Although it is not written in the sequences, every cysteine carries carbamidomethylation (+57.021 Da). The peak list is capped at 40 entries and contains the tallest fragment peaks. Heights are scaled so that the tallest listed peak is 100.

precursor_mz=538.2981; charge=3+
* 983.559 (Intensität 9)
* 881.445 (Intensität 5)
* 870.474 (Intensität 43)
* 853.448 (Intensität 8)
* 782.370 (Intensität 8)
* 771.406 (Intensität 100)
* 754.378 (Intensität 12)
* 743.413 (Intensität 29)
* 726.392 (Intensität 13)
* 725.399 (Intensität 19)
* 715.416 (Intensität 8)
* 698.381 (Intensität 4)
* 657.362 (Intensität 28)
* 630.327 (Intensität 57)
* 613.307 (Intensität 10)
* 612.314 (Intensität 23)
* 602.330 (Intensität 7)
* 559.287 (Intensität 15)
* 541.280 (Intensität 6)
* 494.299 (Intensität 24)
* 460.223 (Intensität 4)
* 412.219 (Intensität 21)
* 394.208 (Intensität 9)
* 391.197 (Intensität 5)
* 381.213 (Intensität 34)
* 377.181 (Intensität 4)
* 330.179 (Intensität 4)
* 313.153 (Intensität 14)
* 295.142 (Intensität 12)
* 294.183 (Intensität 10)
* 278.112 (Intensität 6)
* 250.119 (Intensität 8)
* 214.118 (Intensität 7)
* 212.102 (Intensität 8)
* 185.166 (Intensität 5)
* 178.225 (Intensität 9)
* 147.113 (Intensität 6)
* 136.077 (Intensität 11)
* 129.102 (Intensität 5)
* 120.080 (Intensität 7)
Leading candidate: PNTVFALVNYISFK, 99%
Mods: none; Molecular formula: C78H117N17O20; Monoisotopic mass: 1611.8661 Da; Precursor mass error: +4.0 ppm; Explained intensity: 94%; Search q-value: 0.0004; Source protein: Alpha-1-antiproteinase (SERPINA1, P34955); Location: 200-213; Species: Bos taurus; Neutral mass: 1611.872 Da; Stretches of unproven order: P1-N2
Assignments:
* 983.559 (Intensität 9) [y8]
* 881.445 (Intensität 5) [unknown]
* 870.474 (Intensität 43) [y7]
* 853.448 (Intensität 8) [y7-NH3]
* 782.370 (Intensität 8) [unknown]
* 771.406 (Intensität 100) [y6]
* 754.378 (Intensität 12) [y6-NH3]
* 743.413 (Intensität 29) [b7]
* 726.392 (Intensität 13) [b7-NH3]
* 725.399 (Intensität 19) [b7-H2O]
* 715.416 (Intensität 8) [a7]
* 698.381 (Intensität 4) [unknown]
* 657.362 (Intensität 28) [y5]
* 630.327 (Intensität 57) [b6]
* 613.307 (Intensität 10) [b6-NH3]
* 612.314 (Intensität 23) [b6-H2O]
* 602.330 (Intensität 7) [a6]
* 559.287 (Intensität 15) [b5]
* 541.280 (Intensität 6) [b5-H2O]
* 494.299 (Intensität 24) [y4]
* 460.223 (Intensität 4) [unknown]
* 412.219 (Intensität 21) [b4]
* 394.208 (Intensität 9) [b4-H2O]
* 391.197 (Intensität 5) [NYI internal]
* 381.213 (Intensität 34) [y3]
* 377.181 (Intensität 4) [VNY internal]
* 330.179 (Intensität 4) [unknown]
* 313.153 (Intensität 14) [b3]
* 295.142 (Intensität 12) [b3-H2O]
* 294.183 (Intensität 10) [y2]
* 278.112 (Intensität 6) [NY internal]
* 250.119 (Intensität 8) [NY-CO internal]
* 214.118 (Intensität 7) [VN internal]
* 212.102 (Intensität 8) [b2]
* 185.166 (Intensität 5) [unknown]
* 178.225 (Intensität 9) [unknown]
* 147.113 (Intensität 6) [y1]
* 136.077 (Intensität 11) [imm Y]
* 129.102 (Intensität 5) [y1-H2O]
* 120.080 (Intensität 7) [imm F]

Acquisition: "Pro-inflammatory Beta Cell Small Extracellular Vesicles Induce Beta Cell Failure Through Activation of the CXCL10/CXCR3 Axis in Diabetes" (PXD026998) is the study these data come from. The sample comes from Mus musculus. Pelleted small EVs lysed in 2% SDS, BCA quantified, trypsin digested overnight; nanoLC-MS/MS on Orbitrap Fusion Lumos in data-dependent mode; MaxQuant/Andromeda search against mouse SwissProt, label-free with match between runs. Sample conditions: strain: MIN6; material: small extracellular vesicles from beta cells; treatment: pro-inflammatory cytokines. enzyme=trypsin. Acquisition: HCD on Orbitrap Fusion Lumos.